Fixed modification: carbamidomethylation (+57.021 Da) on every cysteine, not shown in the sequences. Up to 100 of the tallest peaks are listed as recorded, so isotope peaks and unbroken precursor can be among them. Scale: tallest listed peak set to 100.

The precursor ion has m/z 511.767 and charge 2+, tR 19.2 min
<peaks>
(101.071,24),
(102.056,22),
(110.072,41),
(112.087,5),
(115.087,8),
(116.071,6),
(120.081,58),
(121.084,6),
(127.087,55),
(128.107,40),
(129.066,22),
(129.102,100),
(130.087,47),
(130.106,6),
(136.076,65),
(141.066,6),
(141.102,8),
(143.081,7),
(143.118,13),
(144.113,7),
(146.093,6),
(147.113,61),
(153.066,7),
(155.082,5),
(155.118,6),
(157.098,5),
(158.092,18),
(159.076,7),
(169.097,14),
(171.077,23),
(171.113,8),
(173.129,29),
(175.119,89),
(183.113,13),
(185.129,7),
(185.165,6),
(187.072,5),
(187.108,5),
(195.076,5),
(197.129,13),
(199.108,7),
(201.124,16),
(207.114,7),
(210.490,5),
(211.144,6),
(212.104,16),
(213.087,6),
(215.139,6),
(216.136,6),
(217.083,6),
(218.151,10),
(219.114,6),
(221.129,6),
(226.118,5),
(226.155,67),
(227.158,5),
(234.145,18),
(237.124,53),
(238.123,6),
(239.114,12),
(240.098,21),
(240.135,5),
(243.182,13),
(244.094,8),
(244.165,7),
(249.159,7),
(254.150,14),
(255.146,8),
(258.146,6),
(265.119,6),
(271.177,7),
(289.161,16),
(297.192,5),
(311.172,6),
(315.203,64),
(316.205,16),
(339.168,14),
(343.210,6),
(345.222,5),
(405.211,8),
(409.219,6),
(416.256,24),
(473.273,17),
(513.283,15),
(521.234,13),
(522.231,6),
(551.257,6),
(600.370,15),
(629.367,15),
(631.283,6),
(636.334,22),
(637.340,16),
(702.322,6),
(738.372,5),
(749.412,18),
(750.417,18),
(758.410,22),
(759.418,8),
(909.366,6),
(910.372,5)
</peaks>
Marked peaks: y1 = 175.119, y3 = 345.222, y4 = 416.256, y6 = 629.367, y7 = 758.410, b2 = 265.119, y1-NH3 = 158.092, a2 = 237.124, immonium E = 102.056, immonium R-NH3 = 112.087, immonium Y = 136.076, y7 iso1 = 759.418
Likeliest peptide: TYENVAAVR
Estimated confidence: 95%
Lower-ranked matches: none
Modified residues: none | Bonds covered: 5 of 8 | From protein: GMP synthase [glutamine-hydrolyzing] (PHATRDRAFT_27735, B7G0I5) | Location: 478-486 | Species: Phaeodactylum tricornutum

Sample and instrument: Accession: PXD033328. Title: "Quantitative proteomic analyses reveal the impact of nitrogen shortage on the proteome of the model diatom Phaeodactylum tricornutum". The sample was taken from Phaeodactylum tricornutum. Experimental condition: strain: Pt1 CCMP2561; material: cells; time: 7 days. Digestion of the proteins employed trypsin. The spectra come from Q Exactive HF, and fragmentation was by HCD.